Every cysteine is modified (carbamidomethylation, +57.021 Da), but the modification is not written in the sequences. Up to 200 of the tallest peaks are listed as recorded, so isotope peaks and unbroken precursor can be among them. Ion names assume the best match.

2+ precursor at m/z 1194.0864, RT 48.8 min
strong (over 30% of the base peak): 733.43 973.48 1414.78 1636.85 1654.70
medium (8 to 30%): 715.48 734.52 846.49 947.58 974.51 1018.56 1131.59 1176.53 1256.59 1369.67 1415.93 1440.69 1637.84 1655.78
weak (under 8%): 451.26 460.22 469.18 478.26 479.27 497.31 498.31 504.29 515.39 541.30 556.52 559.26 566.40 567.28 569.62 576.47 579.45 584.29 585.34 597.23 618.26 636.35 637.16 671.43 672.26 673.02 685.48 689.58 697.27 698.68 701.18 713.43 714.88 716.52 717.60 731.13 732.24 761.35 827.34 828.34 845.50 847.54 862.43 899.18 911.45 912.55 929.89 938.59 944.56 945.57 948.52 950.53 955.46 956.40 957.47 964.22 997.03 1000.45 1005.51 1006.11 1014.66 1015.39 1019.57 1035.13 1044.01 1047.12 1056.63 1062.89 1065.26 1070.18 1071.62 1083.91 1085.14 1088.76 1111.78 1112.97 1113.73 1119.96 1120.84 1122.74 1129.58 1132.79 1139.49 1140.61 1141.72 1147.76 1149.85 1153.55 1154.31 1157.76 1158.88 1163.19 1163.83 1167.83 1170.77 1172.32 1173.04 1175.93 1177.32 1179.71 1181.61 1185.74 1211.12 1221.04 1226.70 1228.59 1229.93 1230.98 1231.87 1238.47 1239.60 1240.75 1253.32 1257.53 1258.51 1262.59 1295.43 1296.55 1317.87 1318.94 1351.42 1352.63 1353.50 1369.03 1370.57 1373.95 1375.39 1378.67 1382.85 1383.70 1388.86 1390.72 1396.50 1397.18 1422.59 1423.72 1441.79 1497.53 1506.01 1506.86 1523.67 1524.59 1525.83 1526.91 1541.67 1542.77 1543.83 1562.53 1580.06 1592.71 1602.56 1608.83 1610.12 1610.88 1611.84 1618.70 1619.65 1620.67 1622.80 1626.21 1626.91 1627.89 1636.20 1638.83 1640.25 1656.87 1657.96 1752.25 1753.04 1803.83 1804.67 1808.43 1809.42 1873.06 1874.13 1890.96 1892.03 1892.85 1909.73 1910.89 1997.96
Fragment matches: 733.43 [y7], 1636.85 [b15-H2O], 1414.78 [y14], 1654.70 [b15], 973.48 [b8], 1018.56 [y10], 1655.78 [b15 isotope], 1369.67 [b12], 1131.59 [y11], 734.52 [y7 isotope], 1415.93 [y14 isotope], 846.49 [y8], 947.58 [y9], 974.51 [b8 isotope], 1440.69 [b13], 715.48 [y7-H2O], 1256.59 [b11], 1523.67 [b14-H2O], 1238.47 [b11-H2O], 1524.59 [b14-H2O isotope], 845.50 [b7], 1370.57 [b12 isotope], 1542.77 [y15], 1019.57 [y10 isotope], 1890.96 [y18], 1541.67 [b14], 584.29 [b5], 1441.79 [b13 isotope], 1132.79 [y11 isotope], 955.46 [b8-H2O], 847.54 [y8 isotope], 1803.83 [y17], 713.43 [b6-H2O], 497.31 [b4], 1257.53 [b11 isotope], 1317.87 [y13], 1014.66 [y19(2+)], 1065.26 [y20(2+)], 1543.83 [y15 isotope], 716.52 [y7-H2O isotope], 1804.67 [y17 isotope], 948.52 [y9 isotope], 498.31 [b4 isotope], 1318.94 [y13 isotope], 585.34 [b5 isotope]
Top candidate: [Gln->pyro-Glu]-QFTHSFNQPSVIATIPGTSTDR - near certain, 99%
Precursor error: +1.2 ppm | Share of listed intensity explained: 72% | Bonds covered: 12 of 21 | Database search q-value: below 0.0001

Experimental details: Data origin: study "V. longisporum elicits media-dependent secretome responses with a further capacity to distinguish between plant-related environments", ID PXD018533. Organism: Verticillium longisporum. Experimental condition: strain: Vl43; material: culture supernatant (exoproteome); medium: simulated xylem medium; time: 4 days in test medium after 4 days pre-culture. Protease: trypsin. Measured on LTQ Orbitrap Velos (CID). Fragments were measured at unit resolution, so match them within 0.5 m/z.